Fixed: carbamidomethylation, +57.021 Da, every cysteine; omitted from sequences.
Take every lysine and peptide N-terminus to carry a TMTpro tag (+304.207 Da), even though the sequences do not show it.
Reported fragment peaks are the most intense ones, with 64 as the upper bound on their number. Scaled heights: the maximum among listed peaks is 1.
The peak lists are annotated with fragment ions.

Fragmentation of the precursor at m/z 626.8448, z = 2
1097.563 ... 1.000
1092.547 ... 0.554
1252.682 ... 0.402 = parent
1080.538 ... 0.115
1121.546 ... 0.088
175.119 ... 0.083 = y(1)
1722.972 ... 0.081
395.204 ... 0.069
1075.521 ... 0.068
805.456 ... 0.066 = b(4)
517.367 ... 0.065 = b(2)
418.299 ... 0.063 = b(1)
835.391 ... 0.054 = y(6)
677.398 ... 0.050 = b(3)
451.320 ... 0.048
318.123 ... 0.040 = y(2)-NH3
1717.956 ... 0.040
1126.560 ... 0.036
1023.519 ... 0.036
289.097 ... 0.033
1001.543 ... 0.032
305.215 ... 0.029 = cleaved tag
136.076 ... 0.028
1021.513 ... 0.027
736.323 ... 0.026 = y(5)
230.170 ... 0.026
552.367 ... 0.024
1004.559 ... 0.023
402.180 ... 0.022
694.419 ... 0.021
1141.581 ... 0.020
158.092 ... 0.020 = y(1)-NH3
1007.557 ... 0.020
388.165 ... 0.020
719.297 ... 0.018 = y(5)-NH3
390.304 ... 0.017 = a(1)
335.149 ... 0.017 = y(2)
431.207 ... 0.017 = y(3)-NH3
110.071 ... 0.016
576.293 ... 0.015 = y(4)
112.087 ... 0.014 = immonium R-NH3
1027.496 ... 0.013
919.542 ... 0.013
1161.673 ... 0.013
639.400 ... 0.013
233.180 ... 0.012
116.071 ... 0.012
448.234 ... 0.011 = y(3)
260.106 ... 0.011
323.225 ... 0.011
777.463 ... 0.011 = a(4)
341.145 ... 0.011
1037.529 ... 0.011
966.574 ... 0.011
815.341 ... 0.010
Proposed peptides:
* LVCQLCR: 99%
Mods: only the fixed ones; Chemical formula: C46[13C]7H94N14[15N]2O14S2; Protein: Tripartite motif-containing protein 46 (Trim46, A0A0G2JXN2); Protein positions: 244-250; Order not fixed by the main ion series: none

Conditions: Biological source: Rattus norvegicus. Sample details: material: hippocampus; time: young adult (8 weeks old at start); tmt mix: ethanol gavage and water gavage rats; fraction: 12. The proteins had been digested by trypsin. Mass spectrometer used: Q Exactive HF.